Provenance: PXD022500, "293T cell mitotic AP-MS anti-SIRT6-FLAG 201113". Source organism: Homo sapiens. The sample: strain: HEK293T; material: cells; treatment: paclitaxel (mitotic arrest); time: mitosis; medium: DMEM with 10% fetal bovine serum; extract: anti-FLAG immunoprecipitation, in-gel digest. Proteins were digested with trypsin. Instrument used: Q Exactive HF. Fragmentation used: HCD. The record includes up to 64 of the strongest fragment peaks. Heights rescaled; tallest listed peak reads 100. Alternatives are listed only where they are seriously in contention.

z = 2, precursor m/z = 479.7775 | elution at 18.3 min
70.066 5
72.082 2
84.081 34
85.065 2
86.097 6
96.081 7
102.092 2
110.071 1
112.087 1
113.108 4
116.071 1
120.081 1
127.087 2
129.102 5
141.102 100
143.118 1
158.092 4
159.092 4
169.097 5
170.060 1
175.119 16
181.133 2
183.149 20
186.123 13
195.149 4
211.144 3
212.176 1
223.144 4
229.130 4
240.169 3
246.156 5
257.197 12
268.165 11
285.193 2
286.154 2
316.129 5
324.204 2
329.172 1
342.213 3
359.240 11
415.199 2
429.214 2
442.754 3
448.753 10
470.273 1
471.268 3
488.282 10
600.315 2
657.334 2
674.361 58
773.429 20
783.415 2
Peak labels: {"175.12": "y1 +R", "246.16": "y2 +A", "359.24": "y3 +L", "488.28": "y4 +E", "674.36": "y5 +W", "773.43": "y6 +V", "186.12": "b1 +[Carbamidomethyl]-K", "285.19": "b2 +V", "471.27": "b3 +W", "600.32": "b4 +E", "158.09": "y1-NH3", "229.13": "y2-NH3", "342.21": "y3-NH3", "470.27": "y4-H2O", "657.33": "y5-NH3", "329.17": "y5-NH3++", "268.17": "b2-NH3", "257.20": "a2", "286.15": "int VW", "316.13": "int WE", "415.20": "int VWE", "429.21": "int WEL", "72.08": "imm(V)", "84.08": "imm(K-NH3)", "86.10": "imm(L/I)", "112.09": "imm(R-NH3)", "159.09": "imm(W)"}
Likeliest peptide: [Carbamidomethyl]-KVWELAR (low, 60%) / K[Carbamidomethyl]VWELAR (very low, 25%)
Positional isomers that this scan does not fully resolve.
Protein: NAD-dependent protein deacylase sirtuin-6 (SIRT6, Q8N6T7); Species: Homo sapiens